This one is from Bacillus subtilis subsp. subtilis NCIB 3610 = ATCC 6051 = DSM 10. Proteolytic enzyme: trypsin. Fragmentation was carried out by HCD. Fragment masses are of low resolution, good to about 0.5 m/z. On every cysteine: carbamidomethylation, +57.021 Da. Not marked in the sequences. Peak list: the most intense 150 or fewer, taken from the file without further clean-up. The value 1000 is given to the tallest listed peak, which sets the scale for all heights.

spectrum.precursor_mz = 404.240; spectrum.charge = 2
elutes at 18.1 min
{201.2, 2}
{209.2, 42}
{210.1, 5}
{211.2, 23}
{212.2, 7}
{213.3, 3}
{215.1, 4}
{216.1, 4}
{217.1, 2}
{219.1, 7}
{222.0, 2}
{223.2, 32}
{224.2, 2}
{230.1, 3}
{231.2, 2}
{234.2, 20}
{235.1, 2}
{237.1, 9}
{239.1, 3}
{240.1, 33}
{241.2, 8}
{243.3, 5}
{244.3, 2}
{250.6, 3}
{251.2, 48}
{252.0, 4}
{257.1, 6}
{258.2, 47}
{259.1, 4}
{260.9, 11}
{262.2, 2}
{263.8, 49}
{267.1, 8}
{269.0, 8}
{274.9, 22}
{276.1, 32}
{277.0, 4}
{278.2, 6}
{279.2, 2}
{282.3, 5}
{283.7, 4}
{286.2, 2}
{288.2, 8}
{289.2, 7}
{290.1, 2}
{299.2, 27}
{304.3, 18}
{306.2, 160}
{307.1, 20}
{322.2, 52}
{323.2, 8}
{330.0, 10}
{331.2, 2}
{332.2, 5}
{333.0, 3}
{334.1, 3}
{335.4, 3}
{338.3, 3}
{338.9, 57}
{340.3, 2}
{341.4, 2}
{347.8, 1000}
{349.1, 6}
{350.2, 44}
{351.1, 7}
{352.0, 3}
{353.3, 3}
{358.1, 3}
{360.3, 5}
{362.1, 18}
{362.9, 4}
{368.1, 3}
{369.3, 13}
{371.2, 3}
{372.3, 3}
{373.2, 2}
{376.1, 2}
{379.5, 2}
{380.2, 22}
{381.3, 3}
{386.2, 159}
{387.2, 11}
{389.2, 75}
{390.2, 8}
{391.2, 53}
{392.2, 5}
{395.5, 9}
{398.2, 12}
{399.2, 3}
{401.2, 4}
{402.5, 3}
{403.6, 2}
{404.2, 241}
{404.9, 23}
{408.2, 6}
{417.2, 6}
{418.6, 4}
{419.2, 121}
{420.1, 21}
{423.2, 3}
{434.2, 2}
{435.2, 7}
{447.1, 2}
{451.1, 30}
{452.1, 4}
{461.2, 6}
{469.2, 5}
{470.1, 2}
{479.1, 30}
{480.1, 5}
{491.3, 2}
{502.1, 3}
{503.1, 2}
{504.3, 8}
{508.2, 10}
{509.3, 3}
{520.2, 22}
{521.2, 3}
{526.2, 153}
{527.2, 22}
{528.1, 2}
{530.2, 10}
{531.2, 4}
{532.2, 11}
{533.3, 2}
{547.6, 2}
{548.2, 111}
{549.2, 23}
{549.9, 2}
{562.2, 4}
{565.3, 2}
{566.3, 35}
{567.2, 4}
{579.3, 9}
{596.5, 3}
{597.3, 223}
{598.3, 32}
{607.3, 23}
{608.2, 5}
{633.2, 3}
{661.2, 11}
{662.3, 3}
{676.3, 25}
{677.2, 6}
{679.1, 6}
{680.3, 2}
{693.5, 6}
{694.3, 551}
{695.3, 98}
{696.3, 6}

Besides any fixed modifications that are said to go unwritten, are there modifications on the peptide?
No reportable modification.

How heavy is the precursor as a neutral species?
806.465 Da, which is the difference m/z − 1.00728 multiplied by 2.

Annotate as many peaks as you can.
276.1 y(2)+, 389.2 y(3)+, 526.2 y(4)+, 597.3 y(5)+, 694.3 y(6)+, 347.8 y(6)++, 211.2 b(2)+, 419.2 b(4)+, 676.3 y(6)-H2O+, 391.2 a(4)+, 390.2 y(3)+ isotope, 420.1 b(4)+ isotope, 527.2 y(4)+ isotope, 598.3 y(5)+ isotope, 677.2 y(6)-H2O+ isotope, 695.3 y(6)+ isotope

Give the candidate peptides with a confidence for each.
IPAHIEK (prob. 99%)

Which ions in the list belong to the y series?
y2, y3, y4, y5 and y6.

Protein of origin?
Uncharacterized protein YceE (yceE, O34384), residues 99 to 105.

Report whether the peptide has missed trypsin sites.
There are none.

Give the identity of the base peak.
The ion observed at m/z 347.8 is y(6)++. It represents the last 6 residues (PAHIEK), charge 2+.